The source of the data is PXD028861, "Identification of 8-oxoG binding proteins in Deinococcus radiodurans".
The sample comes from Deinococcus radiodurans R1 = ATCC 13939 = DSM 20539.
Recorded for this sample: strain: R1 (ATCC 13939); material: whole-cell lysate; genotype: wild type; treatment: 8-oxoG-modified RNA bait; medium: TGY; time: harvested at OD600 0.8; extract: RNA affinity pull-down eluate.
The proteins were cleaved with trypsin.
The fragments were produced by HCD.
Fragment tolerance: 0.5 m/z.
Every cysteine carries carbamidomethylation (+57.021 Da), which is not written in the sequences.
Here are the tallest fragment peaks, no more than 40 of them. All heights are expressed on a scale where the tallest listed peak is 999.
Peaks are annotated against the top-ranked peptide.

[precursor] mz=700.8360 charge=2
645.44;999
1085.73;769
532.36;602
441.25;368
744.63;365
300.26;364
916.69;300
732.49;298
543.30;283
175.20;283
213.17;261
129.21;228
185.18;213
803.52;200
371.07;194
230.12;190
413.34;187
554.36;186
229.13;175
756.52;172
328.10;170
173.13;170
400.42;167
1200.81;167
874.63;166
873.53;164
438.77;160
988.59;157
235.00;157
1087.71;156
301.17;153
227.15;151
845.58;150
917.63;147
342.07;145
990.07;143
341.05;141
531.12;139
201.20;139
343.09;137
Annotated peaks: 173.13: a2 | 175.20: y1 | 201.20: b2 | 413.34: b4 | 532.36: y5 | 645.44: y6 | 744.63: y7 | 756.52: b7 | 873.53: y8 | 988.59: y9 | 1085.73: y10 | 1200.81: y11
Candidate sequences: {"LSDPDEVLGANDR": "confident, 99%"}
Molecular formula: C57H93N17O24; Calculated mass: 1399.6579 Da; Mass error: -0.3 ppm; Bond coverage: 8 of 12; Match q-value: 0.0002; Protein match: Bifunctional protein GlmU (glmU, Q9RW61); Protein positions: 222-234; Protein's organism: Deinococcus radiodurans